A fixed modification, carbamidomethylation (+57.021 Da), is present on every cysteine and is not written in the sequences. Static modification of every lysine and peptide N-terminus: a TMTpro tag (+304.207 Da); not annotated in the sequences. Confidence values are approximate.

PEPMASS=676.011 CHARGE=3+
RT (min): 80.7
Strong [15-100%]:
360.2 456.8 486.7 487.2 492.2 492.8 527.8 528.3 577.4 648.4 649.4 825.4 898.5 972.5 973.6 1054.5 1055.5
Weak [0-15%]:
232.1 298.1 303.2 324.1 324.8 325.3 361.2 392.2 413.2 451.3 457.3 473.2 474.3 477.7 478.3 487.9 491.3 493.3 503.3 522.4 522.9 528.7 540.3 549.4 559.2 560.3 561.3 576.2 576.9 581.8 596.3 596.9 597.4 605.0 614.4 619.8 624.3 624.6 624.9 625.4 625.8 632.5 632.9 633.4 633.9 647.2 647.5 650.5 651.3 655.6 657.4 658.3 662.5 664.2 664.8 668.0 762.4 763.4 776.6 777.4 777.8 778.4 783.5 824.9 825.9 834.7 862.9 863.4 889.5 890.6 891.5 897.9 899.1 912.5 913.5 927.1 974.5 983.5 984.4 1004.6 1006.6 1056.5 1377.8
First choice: WYEEAAPLSDSLGAGR
Assignment confidence: 99%
Close rivals: -
Modifications: only the fixed ones
Calculated mass: 2025.0128 Da
Matched intensity: 42%
Bonds covered: 11 of 15
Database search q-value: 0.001
Species: Streptomyces formicae
Measured neutral mass: 2025.011 Da
Order not fixed by the main ion series: Y2-E3, P7-L8, S9-D10, G15-R16
Peak labels:
  232.1 y(2)
  303.2 y(3)
  360.2 y(4)
  361.2 y(4) M+1
  456.8 b(4)++
  473.2 y(5)
  487.2 y(10)++
  491.3 b(1)
  492.2 b(5)++
  522.4 y(11)++
  527.8 b(6)++
  560.3 y(6)
  561.3 y(6) M+1
  632.9 b(8)++
  658.3 y(7)-NH3
  762.4 y(8)
  777.8 b(11)++
  783.5 b(3)
  824.9 b(12)-H2O++
  862.9 b(13)++
  912.5 b(4)
  972.5 y(10)
  973.6 y(10) M+1
  983.5 b(5)
  1054.5 b(6)
  1055.5 b(6) M+1

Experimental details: The sample was prepared from Streptomyces formicae. Peptides were produced with trypsin as the protease. Fragmentation was carried out by CID, with Orbitrap Eclipse as the instrument. Fragments were measured at unit resolution, so match them within 0.5 m/z.